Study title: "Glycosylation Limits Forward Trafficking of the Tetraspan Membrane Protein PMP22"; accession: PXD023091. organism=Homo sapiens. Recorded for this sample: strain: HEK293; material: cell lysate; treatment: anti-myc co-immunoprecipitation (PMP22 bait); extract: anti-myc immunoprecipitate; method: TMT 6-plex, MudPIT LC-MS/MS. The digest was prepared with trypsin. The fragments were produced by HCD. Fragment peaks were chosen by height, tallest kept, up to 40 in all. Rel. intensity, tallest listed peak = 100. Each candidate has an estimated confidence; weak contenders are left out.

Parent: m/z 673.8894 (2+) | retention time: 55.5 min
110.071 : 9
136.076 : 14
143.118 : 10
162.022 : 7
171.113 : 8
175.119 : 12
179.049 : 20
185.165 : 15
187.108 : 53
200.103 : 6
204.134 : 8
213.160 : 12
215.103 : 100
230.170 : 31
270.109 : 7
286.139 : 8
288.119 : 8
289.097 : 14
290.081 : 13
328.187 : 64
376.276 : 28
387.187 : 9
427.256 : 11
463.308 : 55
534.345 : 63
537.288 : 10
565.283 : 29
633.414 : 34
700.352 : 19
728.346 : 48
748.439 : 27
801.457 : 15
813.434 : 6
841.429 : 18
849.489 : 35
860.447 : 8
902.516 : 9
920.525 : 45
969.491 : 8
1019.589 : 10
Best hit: DVLVATDVASK(+229.16) 99%
Modifications: a TMT 6/10/11-plex tag on K11; Formula: C56[13C]4H104N13[15N]O20; Theoretical neutral mass: 1345.7656 Da; Bond coverage: 9 of 10; Taxon: Homo sapiens; Order not fixed by the main ion series: D1-V2
Peak annotations:
110.071 : 9 [?]
136.076 : 14 [?]
143.118 : 10 [int VA-CO]
162.022 : 7 [?]
171.113 : 8 [int VA]
175.119 : 12 [?]
179.049 : 20 [?]
185.165 : 15 [int VL-CO]
187.108 : 53 [a2]
200.103 : 6 [?]
204.134 : 8 [?]
213.160 : 12 [int VL]
215.103 : 100 [b2]
230.170 : 31 [whole tag]
270.109 : 7 [int ATD-H2O]
286.139 : 8 [int DVA]
288.119 : 8 [int ATD]
289.097 : 14 [?]
290.081 : 13 [?]
328.187 : 64 [b3]
376.276 : 28 [y1]
387.187 : 9 [int VATD]
427.256 : 11 [b4]
463.308 : 55 [y2]
534.345 : 63 [y3]
537.288 : 10 [?]
565.283 : 29 [?]
633.414 : 34 [y4]
700.352 : 19 [?]
728.346 : 48 [?]
748.439 : 27 [y5]
801.457 : 15 [?]
813.434 : 6 [b8]
841.429 : 18 [?]
849.489 : 35 [y6]
860.447 : 8 [?]
902.516 : 9 [y7-H2O]
920.525 : 45 [y7]
969.491 : 8 [?]
1019.589 : 10 [y8]